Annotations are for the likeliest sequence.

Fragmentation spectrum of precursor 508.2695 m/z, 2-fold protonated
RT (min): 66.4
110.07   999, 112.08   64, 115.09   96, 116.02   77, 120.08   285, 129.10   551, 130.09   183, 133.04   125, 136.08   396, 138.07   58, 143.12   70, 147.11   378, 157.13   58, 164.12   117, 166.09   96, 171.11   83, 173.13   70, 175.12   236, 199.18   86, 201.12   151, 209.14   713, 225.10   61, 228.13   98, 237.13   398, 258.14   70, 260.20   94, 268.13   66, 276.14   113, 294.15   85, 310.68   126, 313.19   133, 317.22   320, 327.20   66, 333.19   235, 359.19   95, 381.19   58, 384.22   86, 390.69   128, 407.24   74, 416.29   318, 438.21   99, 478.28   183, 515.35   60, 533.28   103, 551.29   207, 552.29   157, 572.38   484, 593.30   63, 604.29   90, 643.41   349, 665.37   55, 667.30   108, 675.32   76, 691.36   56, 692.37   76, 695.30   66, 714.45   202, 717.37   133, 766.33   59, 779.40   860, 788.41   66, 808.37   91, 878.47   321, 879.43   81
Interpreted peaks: 175.12 [y1], 478.28 [y4], 593.30 [y5], 692.37 [y6], 779.40 [y7], 878.47 [y8], 237.13 [b2], 209.14 [a2], 110.07 [immonium H], 120.08 [immonium F]
Top candidate: HVSVDVFGR, probability 99%
Calculated mass: 1014.5247 Da; Error: -0.2 ppm; Explained intensity: 36%; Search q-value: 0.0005; Taxon: Mus musculus
Likely also present: IGVHSGPC[Carbamidomethyl]AAGVVGIK, charge 3, m/z 507.95; its peaks: 147.11 [y1], 171.11 [b2], 260.20 [y2], 317.22 [y3], 407.24 [b4], 416.29 [y4], 515.35 [y5], 551.29 [b6], 572.38 [y6], 643.41 [y7], 714.45 [y8], 808.37 [b8]

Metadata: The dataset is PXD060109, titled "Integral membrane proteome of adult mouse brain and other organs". Sample from Mus musculus. Recorded for this sample: genotype: wild type; material: intestine; extract: integral membrane fraction (carbonate-extracted); time: adult. Proteolytic enzyme: trypsin.